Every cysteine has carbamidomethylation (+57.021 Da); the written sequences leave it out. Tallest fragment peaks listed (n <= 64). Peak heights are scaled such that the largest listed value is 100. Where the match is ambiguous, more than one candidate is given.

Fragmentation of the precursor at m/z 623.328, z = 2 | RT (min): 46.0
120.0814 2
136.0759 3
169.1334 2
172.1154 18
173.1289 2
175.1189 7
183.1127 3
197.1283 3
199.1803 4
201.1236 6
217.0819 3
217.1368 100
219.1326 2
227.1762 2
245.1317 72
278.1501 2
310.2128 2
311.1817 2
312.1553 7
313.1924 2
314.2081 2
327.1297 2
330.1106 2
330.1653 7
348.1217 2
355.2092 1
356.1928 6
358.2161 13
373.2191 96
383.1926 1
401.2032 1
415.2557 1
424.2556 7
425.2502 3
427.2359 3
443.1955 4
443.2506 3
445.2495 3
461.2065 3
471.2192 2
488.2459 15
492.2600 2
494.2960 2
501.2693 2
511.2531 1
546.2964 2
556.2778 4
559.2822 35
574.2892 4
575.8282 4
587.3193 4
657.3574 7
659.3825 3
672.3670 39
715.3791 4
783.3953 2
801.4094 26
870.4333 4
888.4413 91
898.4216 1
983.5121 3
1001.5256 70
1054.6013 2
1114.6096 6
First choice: MLLSEIADPTR 0.99
PTMs: none; Elemental formula: C53H92N14O18S; Monoisotopic mass: 1244.6435 Da; Share of listed intensity explained: 88%; Backbone bonds with an ion: 9 of 10; Measured neutral mass: 1244.641 Da; Order taken from the database: P9-T10
Peak identities: a2 at 217.1368, y3 at 373.2191, y8 at 888.4413, b2 at 245.1317, y9 at 1001.5256, y6 at 672.3670, y5 at 559.2822, y7 at 801.4094, y4 at 488.2459, b3 at 358.2161, int. LSE-H2O at 312.1553, y1 at 175.1189, int. LSE at 330.1653, int. LS at 201.1236, y3-NH3 at 356.1928, y10 at 1114.6096, b5-H2O at 556.2778, b5 at 574.2892, int. LL-CO at 199.1803, y8-H2O at 870.4333, int. LLSE at 443.2506, y9-H2O at 983.5121, int. SE at 217.0819, int. LS-H2O at 183.1127, b4-H2O at 427.2359, b4 at 445.2495, int. LL at 227.1762, y7-H2O at 783.3953, y9-H2O^2 at 492.2600, int. LLS at 314.2081, y4-NH3 at 471.2192, int. LS-CO at 173.1289, y9^2 at 501.2693, a5 at 546.2964, y3-H2O at 355.2092, int. SEIA at 401.2032

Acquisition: Sample species: Homo sapiens. The technique used to fragment the peptides was HCD.